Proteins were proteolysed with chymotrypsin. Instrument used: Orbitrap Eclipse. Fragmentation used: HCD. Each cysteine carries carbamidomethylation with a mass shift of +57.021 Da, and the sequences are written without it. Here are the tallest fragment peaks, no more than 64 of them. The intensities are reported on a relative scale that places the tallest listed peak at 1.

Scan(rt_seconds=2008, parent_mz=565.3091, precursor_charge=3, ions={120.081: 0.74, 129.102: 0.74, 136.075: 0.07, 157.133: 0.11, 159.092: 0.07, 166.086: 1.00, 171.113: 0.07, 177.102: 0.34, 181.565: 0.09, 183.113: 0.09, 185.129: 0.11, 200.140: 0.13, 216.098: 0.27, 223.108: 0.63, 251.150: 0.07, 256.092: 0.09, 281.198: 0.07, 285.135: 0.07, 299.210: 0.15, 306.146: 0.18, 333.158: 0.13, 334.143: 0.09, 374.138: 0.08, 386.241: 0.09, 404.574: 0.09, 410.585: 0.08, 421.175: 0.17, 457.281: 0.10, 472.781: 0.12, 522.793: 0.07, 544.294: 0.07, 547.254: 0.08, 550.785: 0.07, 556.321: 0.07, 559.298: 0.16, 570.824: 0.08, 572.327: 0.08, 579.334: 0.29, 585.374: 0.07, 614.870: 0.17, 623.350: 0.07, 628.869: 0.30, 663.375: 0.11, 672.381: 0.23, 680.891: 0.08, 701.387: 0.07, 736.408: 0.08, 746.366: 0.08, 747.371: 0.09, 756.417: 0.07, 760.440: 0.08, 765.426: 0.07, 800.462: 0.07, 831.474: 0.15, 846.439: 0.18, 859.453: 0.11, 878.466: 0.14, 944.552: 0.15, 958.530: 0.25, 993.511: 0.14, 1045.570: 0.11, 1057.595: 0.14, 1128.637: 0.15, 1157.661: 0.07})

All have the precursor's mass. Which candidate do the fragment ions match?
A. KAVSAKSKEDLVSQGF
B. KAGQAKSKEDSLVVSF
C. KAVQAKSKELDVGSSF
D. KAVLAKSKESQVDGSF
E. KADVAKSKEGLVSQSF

A. Per candidate, the matched b and y ions number 13 for A, 2 for B, 3 for C, 3 for D and 2 for E.

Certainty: 0.99
Ions assigned: {"166.086": "y1", "223.108": "y2", "200.140": "b2", "299.210": "b3", "386.241": "b4", "457.281": "b5", "585.374": "b6", "522.793": "b10²⁺", "1157.661": "b11", "579.334": "b11²⁺", "628.869": "b12²⁺", "672.381": "b13²⁺", "736.408": "b14²⁺", "333.158": "y3-H2O", "334.143": "y3-NH3", "421.175": "y4-NH3", "747.371": "y7-H2O", "183.113": "b2-NH3", "281.198": "b3-H2O", "570.824": "b11-NH3²⁺", "663.375": "b13-H2O²⁺", "756.417": "b15-NH3²⁺", "559.298": "prec-H2O³⁺", "171.113": "AV internal", "216.098": "SQ internal", "120.081": "imm F"}